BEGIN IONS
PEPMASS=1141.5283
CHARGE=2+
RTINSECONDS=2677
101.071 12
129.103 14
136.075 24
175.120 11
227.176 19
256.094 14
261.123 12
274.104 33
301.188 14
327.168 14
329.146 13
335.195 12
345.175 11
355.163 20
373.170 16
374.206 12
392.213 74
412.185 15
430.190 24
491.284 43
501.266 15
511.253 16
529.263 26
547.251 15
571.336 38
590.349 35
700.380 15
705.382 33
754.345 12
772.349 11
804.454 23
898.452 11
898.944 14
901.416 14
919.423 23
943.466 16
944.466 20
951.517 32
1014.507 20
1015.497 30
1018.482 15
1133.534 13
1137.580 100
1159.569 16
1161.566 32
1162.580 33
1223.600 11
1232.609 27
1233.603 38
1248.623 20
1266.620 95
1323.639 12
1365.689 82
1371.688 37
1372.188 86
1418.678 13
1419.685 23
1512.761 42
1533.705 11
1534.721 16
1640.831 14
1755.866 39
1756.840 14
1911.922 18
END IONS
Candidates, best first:
1. YTQQDLDWAFANEEPIWR	fairly confident, 90%
Modifications: none | Formula: C105H144N26O32 | Theoretical neutral mass: 2281.0440 Da | Mass error: -0.9 ppm | Intensity explained: 19% | Species: Cellulophaga lytica | Neutral mass: 2281.042 Da
Ions assigned: 175.120 y1, 571.336 y4, 700.380 y5, 943.466 y7, 1014.507 y8, 1161.566 y9, 1232.609 y10, 1418.678 y11, 1533.705 y12, 101.071 imm(Q), 136.075 imm(Y), 1162.580 y9 13C, 1233.603 y10 13C, 1534.721 y12 13C

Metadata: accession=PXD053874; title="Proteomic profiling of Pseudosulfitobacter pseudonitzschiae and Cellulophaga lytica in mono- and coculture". The study's record names Cellulophaga lytica and Pseudosulfitobacter pseudonitzschiae. Experimental condition: material: cells from agar colonies; medium: RMAR agar (1.2% agar). Protease used: trypsin. MS instrument: Orbitrap Exploris 480 | fragmentation: HCD.